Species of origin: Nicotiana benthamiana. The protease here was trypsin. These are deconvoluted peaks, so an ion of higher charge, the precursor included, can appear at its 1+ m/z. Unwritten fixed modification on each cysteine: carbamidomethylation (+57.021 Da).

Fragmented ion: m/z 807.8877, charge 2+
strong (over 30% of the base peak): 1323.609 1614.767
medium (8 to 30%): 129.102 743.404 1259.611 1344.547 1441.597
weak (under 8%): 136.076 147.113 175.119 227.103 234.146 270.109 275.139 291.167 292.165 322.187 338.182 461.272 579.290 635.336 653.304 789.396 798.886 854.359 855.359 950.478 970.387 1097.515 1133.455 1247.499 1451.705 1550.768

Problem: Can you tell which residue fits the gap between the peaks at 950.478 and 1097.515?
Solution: Difference 147.037, in line with methionine (M) with oxidation (residue mass 147.035).

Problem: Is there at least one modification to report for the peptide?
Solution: Yes. Modification(s): oxidation on M5.

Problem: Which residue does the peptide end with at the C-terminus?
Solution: K = lysine.

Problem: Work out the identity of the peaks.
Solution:
m/z 147.113: y1
m/z 234.146: y2
m/z 291.167: y3
m/z 461.272: y5
m/z 635.336: y7
m/z 950.478: y10
m/z 1097.515: y11
m/z 1323.609: y13
m/z 1451.705: y14
m/z 292.165: b2
m/z 129.102: y1-H2O
m/z 1259.611: y13-CH4SO
m/z 653.304: y13-H2O(2+)
m/z 275.139: b2-NH3
m/z 798.886: parent-H2O(2+)
m/z 1614.767: parent
m/z 136.076: immonium Y

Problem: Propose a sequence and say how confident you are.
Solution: YKPEM[+15.9949]DSLSSGIGSK
Probability correct: 0.99

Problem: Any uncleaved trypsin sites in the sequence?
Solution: No.

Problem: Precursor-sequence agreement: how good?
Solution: Computed m/z 807.8876, giving +0.1 ppm error.